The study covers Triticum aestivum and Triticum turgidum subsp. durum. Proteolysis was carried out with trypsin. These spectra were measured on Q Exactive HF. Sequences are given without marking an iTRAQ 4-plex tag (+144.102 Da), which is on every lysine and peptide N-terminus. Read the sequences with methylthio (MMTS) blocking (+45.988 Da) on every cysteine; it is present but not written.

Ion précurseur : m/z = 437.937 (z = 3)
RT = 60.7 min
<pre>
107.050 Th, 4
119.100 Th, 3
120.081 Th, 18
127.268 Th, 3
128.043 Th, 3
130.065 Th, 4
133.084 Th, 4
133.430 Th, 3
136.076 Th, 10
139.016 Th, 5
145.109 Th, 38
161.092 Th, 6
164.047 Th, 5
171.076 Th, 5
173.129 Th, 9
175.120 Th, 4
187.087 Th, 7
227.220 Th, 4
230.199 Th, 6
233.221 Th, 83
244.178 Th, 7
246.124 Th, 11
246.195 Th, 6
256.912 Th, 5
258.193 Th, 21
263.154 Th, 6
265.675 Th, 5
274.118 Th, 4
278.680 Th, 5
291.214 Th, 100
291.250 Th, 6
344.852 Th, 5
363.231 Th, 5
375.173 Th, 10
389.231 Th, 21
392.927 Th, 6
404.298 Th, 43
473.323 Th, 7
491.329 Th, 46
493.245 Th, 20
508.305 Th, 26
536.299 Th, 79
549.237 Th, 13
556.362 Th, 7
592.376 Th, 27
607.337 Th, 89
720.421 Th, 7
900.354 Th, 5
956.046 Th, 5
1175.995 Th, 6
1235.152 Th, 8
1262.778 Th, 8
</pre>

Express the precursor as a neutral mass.
The neutral mass is 1310.789 Da, from (m/z − 1.00728) × 3.

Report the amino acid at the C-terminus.
Lysine, symbol K.

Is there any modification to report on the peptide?
The answer is no.

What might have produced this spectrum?
IMFALTSIK
Confidence: near certain, 99%

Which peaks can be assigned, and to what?
291.214: y1, 607.337: b4, 536.299: b3, 491.329: y3, 404.298: y2, 145.109: cleaved tag, 592.376: y4, 508.305: a3, 389.231: b2, 258.193: b1, 120.081: immonium F, 473.323: y3-H2O, 720.421: b5, 230.199: a1

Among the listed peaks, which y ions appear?
y1, y2, y3 and y4.